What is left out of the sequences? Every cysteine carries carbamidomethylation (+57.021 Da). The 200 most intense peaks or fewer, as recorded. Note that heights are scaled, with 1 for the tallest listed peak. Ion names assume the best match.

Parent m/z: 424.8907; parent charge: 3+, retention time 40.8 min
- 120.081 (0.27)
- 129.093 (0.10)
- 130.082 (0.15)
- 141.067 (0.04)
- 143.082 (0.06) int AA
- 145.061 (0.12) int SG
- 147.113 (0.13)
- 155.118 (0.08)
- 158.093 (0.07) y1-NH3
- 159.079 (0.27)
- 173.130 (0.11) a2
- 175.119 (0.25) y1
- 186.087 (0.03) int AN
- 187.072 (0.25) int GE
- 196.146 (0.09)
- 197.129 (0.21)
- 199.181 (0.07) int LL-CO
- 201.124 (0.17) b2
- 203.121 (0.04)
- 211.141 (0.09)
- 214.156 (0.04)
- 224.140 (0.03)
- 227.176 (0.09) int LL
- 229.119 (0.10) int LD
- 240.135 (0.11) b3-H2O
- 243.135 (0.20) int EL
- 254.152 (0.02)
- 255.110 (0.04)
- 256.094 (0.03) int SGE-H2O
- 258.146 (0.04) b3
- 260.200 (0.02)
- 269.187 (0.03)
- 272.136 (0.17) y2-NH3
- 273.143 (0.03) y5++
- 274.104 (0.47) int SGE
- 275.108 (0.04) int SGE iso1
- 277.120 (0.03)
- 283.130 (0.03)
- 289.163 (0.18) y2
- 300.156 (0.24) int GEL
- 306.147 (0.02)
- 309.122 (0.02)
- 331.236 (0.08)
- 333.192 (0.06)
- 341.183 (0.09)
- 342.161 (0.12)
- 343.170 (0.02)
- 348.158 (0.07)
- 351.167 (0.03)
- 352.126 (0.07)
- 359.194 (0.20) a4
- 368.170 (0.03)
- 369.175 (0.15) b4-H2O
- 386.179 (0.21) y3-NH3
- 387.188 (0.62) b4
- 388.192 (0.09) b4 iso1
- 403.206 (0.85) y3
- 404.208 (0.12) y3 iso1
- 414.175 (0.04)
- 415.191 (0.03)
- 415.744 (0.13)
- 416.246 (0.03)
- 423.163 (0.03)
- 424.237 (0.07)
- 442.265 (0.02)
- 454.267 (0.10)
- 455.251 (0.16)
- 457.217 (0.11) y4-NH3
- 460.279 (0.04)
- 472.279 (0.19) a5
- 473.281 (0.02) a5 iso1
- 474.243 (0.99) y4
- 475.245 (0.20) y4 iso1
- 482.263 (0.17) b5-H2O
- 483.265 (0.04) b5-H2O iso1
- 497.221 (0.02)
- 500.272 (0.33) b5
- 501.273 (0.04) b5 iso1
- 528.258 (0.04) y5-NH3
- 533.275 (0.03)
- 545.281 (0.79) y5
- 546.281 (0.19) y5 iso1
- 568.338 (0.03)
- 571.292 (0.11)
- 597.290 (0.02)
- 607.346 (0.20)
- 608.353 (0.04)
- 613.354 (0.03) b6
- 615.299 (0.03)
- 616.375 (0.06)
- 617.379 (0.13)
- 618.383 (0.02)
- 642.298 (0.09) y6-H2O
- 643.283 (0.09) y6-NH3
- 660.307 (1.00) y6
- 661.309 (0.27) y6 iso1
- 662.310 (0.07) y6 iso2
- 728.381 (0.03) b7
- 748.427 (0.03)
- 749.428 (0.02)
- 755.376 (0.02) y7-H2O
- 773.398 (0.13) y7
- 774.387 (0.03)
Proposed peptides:
1. LSGELLDAANNR - 0.99
Formula: C52H89N17O20
Error: +2.6 ppm
Intensity explained: 73%
Backbone bonds with an ion: 10 of 11
Source protein: Small ribosomal subunit protein uS7 (rpsG, Q57CQ4)
Residues: 120-131

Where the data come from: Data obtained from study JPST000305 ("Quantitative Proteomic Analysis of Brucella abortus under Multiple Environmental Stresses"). The sample analysed here came from Brucella abortus. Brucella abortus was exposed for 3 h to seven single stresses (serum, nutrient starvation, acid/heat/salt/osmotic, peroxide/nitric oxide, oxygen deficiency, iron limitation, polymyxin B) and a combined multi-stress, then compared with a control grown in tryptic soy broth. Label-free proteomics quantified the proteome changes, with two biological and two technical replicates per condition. Conditions of this sample: strain: 104-M; material: cells. The proteins had been digested by trypsin. MS instrument: Q Exactive.